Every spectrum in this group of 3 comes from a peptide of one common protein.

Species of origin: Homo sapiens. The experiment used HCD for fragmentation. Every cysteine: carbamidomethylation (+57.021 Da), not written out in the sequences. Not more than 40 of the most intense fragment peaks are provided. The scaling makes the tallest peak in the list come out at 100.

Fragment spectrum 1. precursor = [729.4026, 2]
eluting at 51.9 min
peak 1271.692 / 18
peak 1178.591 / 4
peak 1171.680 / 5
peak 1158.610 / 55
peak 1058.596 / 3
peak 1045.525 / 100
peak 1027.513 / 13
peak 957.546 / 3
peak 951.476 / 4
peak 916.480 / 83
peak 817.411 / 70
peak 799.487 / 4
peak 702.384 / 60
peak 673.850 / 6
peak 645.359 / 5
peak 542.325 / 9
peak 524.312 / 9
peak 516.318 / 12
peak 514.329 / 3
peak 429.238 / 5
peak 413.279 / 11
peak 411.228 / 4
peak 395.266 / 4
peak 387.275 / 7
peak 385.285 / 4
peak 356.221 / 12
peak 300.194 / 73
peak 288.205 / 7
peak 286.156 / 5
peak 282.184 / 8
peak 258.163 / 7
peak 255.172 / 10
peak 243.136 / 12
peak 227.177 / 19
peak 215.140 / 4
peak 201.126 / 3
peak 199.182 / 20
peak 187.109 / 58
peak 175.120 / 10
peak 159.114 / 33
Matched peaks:
175.12 y(1) +R
288.21 y(2) +L
387.28 y(3) +V
516.32 y(4) +E
645.36 y(5) +E
702.38 y(6) +G
817.41 y(7) +D
916.48 y(8) +V
1045.53 y(9) +E
1158.61 y(10) +L
1271.69 y(11) +L
187.11 b(2) +SV
300.19 b(3) +L
413.28 b(4) +L
542.33 b(5) +E
1027.51 y(9)-H2O
282.18 b(3)-H2O
395.27 b(4)-H2O
524.31 b(5)-H2O
159.11 a(2)
385.29 a(4)
514.33 a(5)
199.18 int LL-CO
215.14 int LE-CO
227.18 int LL
243.14 int LE
356.22 int LLE
Rank 1: SVLLEVDGEEVLR
Confidence in the match: firm
Not ruled out: none

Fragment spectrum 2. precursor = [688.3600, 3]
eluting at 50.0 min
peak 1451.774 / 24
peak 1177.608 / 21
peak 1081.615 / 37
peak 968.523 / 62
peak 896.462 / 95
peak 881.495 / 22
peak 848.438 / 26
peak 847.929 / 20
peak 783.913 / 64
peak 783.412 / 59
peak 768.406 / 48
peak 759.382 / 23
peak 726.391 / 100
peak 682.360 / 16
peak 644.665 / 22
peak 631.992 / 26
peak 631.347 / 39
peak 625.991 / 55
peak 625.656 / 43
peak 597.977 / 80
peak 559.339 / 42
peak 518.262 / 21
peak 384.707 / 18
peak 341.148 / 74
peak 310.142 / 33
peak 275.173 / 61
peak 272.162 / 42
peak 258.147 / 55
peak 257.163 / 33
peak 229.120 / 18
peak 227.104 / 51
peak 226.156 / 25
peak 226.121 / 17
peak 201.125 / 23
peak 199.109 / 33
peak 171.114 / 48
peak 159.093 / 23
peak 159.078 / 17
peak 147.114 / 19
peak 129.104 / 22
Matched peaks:
147.11 y(1) +K
275.17 y(2) +Q
518.26 y(4) +QD
631.35 y(5) +L
768.41 y(6) +H
384.71 y(6)++
881.50 y(7) +L
968.52 y(8) +S
1081.62 y(9) +L
1451.77 y(12) +PSW
726.39 y(12)++
783.41 y(13)++ +N
847.93 y(14)++ +E
896.46 y(15)++ +P
597.98 y(15)+++
171.11 b(2) +LG
272.16 b(3) +T
129.10 y(1)-H2O
257.16 y(2)-H2O
258.15 y(2)-NH3
682.36 parent-H2O+++
159.08 int GT
199.11 int TP
201.13 int LS
227.10 int PE
341.15 int PEN
159.09 immonium W
783.91 y(13)++ isotope
848.44 y(14)++ isotope
Rank 1: LGTPENPSWLSLHLQDQK
Confidence in the match: firm
Not ruled out: none

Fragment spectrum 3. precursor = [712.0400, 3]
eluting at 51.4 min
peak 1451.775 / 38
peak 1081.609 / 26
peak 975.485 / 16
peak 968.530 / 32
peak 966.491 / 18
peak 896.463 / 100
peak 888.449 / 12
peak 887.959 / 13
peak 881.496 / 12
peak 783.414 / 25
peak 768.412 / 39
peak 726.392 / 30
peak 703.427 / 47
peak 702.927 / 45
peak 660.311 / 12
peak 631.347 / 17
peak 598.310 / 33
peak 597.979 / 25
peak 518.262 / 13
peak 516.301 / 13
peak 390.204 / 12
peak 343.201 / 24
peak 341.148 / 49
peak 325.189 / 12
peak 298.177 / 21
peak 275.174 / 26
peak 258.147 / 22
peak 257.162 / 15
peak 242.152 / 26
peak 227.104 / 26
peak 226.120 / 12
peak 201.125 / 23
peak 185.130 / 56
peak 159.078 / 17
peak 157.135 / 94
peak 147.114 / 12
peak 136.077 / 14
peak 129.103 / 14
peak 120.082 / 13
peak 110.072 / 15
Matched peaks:
147.11 y(1) +K
275.17 y(2) +Q
390.20 y(3) +D
518.26 y(4) +Q
631.35 y(5) +L
768.41 y(6) +H
881.50 y(7) +L
968.53 y(8) +S
1081.61 y(9) +L
1451.78 y(12) +PSW
726.39 y(12)++
783.41 y(13)++ +N
896.46 y(15)++ +PE
185.13 b(2) +AL
242.15 b(3) +G
343.20 b(4) +T
129.10 y(1)-H2O
257.16 y(2)-H2O
258.15 y(2)-NH3
966.49 y(17)-H2O++
325.19 b(4)-H2O
157.14 a(2)
159.08 int GT
201.13 int LS
227.10 int PE
341.15 int PEN
110.07 immonium H
Rank 1: ALGTPENPSWLSLHLQDQK
Confidence in the match: firm
Not ruled out: none

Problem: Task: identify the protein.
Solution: Sex hormone-binding globulin (SHBG, P04278).

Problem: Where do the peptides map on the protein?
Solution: SVLLEVDGEEVLR (140-152), ALGTPENPSWLSLHLQDQK (267-285), LGTPENPSWLSLHLQDQK (268-285).

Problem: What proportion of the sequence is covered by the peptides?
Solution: The coverage comes to 32 of 402 residues, or 8%.